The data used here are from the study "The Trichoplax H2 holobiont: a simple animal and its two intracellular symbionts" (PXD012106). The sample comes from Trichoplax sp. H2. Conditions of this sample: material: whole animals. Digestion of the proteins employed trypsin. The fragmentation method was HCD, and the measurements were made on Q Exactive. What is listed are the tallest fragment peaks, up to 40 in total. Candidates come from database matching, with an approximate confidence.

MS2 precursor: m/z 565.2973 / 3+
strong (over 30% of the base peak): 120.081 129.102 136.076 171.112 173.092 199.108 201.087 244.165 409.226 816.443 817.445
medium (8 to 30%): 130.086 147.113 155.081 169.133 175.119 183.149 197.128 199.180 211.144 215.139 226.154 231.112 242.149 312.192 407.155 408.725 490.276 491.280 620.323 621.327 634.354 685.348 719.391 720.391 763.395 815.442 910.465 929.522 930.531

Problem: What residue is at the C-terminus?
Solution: Lysine, K.

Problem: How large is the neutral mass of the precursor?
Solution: 1692.870 Da, the result of (m/z minus 1.00728) times 3.

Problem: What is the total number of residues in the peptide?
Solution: Length: 14 residues.

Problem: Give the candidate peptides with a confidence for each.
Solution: AEIQKDVFENYIPK
Match confidence: almost certain

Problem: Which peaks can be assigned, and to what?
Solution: 120.08 is imm F | 129.10 is y1-H2O | 130.09 is y1-NH3 | 136.08 is imm Y | 147.11 is y1 | 173.09 is a2 | 201.09 is b2 | 226.15 is y2-H2O | 244.17 is y2 | 407.16 is internal ENY | 634.35 is y5 | 685.35 is b6 | 763.40 is y6 | 910.47 is y7

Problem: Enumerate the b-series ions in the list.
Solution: b2 and b6.

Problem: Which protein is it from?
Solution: Uncharacterized protein (TRIADDRAFT_63905, B3RTI7, Trichoplax adhaerens), residues 117 to 130.

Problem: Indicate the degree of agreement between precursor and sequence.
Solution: Expected m/z 565.2980; deviation -1.3 ppm.